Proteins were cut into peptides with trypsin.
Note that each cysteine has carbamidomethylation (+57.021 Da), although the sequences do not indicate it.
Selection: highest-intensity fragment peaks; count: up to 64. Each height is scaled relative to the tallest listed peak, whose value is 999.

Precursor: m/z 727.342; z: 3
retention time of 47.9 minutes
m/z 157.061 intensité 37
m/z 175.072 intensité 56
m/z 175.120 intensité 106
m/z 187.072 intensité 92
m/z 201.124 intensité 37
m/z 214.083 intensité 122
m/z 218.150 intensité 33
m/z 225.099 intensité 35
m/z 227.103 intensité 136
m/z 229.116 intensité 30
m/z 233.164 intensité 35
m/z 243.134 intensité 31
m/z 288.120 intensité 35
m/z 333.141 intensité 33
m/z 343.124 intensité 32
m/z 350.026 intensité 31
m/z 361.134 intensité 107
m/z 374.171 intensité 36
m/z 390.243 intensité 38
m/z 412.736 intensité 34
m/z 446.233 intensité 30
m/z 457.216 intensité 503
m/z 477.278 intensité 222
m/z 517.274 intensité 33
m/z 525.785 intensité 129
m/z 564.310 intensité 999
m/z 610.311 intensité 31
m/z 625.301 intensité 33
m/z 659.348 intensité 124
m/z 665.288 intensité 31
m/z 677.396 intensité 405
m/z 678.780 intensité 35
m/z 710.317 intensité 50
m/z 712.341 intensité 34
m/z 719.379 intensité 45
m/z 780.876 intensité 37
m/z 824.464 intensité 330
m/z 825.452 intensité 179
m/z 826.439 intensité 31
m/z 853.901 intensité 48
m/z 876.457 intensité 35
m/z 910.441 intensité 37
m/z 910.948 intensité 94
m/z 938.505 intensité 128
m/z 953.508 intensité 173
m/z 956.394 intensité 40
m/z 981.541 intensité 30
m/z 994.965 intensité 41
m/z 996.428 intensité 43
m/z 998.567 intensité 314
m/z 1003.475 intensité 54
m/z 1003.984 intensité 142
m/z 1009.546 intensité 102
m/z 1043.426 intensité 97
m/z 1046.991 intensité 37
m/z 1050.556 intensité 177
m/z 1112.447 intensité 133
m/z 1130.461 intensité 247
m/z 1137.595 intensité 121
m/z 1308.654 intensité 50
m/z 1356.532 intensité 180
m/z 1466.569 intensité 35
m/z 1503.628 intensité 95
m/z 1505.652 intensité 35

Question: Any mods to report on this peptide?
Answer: No reportable modification.

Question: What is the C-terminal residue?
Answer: Arginine (R)

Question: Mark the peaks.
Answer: 175.120: y(1) +R | 390.243: y(3) +SK | 477.278: y(4) +S | 564.310: y(5) +S | 677.396: y(6) +I | 824.464: y(7) +F | 412.736: y(7) 2+ | 953.508: y(8) +E | 1050.556: y(9) +P | 525.785: y(9) 2+ | 1137.595: y(10) +S | 853.901: y(15) 2+ | 910.441: y(16) 2+ +L | 1003.475: y(18) 2+ +GE | 1046.991: y(19) 2+ +S | 175.072: b(2) +SS | 361.134: b(4) +GE | 1043.426: b(10) | 1130.461: b(11) +S | 678.780: b(13) 2+ +PE | 1503.628: b(14) +F | 517.274: y(9)-NH3 2+ | 780.876: y(14)-NH3 2+ | 994.965: y(18)-NH3 2+ | 157.061: b(2)-H2O | 214.083: b(3)-H2O | 343.124: b(4)-H2O | 1112.447: b(11)-H2O | 333.141: a(4) | 187.072: internal GE | 201.124: internal IS | 225.099: internal SH | 227.103: internal PE | 243.134: internal EL | 374.171: internal PEF

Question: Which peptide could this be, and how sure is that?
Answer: SSGELESHTDSPEFISSSKR [99%]
Probable second peptide in the scan: RQGDPASLIANNAK (2+, m/z 727.89): 218.150: y(2) | 446.233: y(4) | 457.216: b(4) | 712.341: b(7) | 938.505: b(9) | 998.567: y(10) | 1009.546: b(10)